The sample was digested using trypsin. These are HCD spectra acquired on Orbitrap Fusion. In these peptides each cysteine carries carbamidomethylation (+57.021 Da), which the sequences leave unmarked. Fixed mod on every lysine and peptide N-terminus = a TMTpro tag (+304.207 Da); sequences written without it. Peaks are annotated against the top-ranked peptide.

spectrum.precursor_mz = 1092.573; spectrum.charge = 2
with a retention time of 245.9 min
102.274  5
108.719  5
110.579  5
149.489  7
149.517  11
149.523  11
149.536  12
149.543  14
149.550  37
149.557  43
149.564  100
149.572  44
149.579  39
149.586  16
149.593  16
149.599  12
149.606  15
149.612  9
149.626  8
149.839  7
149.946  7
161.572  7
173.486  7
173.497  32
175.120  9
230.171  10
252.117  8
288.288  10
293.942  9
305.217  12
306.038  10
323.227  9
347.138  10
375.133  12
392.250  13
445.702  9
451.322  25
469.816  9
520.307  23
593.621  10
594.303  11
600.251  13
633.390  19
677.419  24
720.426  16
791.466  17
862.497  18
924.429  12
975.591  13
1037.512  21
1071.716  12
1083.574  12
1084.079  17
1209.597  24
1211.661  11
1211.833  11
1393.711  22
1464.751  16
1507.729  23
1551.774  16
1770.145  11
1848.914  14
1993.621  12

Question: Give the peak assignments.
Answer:
y1 175.120
whole tag 305.217
b1 392.250
b2 520.307
y5 594.303
b3 633.390
b4 720.426
b5 791.466
b6 862.497
y8 924.429
b7 975.591
y9 1037.512
parent-H2O++ 1083.574
parent-NH3++ 1084.079
y11 1209.597
y13 1393.711
y14 1464.751
y15 1551.774

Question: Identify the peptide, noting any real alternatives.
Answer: SQLSAAITALNSESNFAR
Estimated probability: 90%

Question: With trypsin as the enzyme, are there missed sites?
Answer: No missed cleavages.

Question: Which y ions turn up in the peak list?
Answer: y1, y5, y8, y9, y11, y13, y14 and y15.